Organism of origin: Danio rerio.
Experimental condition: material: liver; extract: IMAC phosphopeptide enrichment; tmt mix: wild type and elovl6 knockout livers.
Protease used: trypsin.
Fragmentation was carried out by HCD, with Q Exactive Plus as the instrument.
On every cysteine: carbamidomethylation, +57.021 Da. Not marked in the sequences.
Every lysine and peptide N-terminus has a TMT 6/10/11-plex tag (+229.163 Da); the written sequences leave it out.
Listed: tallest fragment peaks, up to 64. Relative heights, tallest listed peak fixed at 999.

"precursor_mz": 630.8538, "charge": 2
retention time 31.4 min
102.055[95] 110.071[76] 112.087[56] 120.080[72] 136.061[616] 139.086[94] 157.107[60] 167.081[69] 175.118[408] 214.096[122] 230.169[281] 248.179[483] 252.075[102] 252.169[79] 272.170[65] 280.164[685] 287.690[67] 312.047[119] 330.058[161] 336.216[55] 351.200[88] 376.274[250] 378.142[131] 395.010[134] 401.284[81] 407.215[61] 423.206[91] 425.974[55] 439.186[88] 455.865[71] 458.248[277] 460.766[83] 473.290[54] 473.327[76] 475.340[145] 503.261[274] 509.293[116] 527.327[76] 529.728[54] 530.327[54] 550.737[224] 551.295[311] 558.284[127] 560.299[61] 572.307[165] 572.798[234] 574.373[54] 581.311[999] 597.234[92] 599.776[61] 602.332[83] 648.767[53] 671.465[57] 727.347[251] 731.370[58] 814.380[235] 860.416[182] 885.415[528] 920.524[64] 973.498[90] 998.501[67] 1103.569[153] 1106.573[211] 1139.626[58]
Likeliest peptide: SGVEEELLR
Confidence: 90%
Calculated monoisotopic mass: 1259.6924 Da; Mass error: +0.5 ppm; Protein match: WD repeat-containing protein 44 isoform X1 (wdr44, A0AC58JKE7); Location: 75-83; Protein's organism: Danio rerio; Measured neutral mass: 1259.693 Da; Order taken from the database: S1-V3
Assigned peaks: 175.118 (y1 +R) | 401.284 (y3 +LL) | 530.327 (y4 +E) | 473.290 (b3 +SGV) | 602.332 (b4 +E) | 731.370 (b5 +E) | 860.416 (b6 +E) | 973.498 (b7 +L) | 157.107 (y1-H2O) | 102.055 (imm(E)) | 112.087 (imm(R-NH3)) | 230.169 (cleaved tag)